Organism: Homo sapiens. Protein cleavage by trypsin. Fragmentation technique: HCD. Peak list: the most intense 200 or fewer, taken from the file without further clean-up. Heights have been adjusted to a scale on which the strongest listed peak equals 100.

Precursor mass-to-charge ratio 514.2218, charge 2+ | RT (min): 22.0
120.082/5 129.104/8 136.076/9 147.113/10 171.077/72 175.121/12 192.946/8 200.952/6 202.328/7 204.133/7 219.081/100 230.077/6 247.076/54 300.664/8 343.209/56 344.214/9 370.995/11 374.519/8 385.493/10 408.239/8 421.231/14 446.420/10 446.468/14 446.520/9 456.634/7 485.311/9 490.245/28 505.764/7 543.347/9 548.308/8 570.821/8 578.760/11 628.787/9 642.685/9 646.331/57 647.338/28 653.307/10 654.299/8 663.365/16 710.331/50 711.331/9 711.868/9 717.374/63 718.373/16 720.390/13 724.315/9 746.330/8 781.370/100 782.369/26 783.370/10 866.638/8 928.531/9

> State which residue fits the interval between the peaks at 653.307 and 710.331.
The difference is 57.024, which corresponds to glycine (G), residue mass 57.021.

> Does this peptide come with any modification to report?
Yes, the peptide has oxidation on M6.

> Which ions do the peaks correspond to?
175.121,y1
343.209,y3
490.245,y4
653.307,y5
710.331,y6
781.370,y7
247.076,b2
646.331,y6-CH4SO
717.374,y7-CH4SO
219.081,a2
136.076,imm Y
344.214,y3 isotope
647.338,y6-CH4SO isotope
711.331,y6 isotope
718.373,y7-CH4SO isotope
782.369,y7 isotope
783.370,y7 2nd isotope

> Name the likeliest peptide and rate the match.
* DMAGYM[+15.9949]PAR: firm, 99%

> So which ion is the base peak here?
What appears at m/z 781.370 is y7, namely the last 7 residues (AGYMPAR), charge 1+.

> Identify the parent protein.
Transcriptional adapter 2-alpha (TADA2A, O75478), residues 164 to 172.